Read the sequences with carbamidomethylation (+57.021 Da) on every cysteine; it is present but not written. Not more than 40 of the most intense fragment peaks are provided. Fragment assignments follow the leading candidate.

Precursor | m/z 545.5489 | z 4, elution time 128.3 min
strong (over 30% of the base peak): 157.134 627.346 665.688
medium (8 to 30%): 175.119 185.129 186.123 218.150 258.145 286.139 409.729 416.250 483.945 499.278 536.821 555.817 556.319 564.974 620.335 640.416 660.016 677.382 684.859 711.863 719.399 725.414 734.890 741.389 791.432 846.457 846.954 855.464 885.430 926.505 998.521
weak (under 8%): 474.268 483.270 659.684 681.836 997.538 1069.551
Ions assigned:
218.150	y2 +AK
416.250	y4 +PT
627.346	y6 +PN
741.389	y7 +N
926.505	y9 +GK
997.538	y10 +A
499.278	y10^2+
555.817	y11^2+ +L
677.382	y13^2+ +KD
734.890	y14^2+ +D
791.432	y15^2+ +L
855.464	y16^2+ +Q
665.688	y19^3+ +N[Deamidated]GI
185.129	b2 +AL
1069.551	b10
846.457	y16-H2O^2+
846.954	y16-NH3^2+
157.134	a2
186.123	internal-GK
286.139	internal-LN[Deamidated]G
556.319	y11^2+ isotope
Peptide candidates:
- ALN[Deamidated]GIQLDKDLAGKNPNPTAK - high
PTMs: deamidation on N3
Formula: C94H159N27O32
Precursor mass error: +0.9 ppm
Share of listed intensity explained: 68%
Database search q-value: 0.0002
Order taken from the database: A1-L2, N3-I5, K9-D10, G13-K14, P16-N17, P18-T19, A20-K21

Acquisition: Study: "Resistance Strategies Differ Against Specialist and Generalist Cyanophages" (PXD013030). Sample details: organism: Synechococcus; treatment: cyanophage infection. Digestion of the proteins employed trypsin. Precursors were fragmented using HCD; instrument: Q Exactive.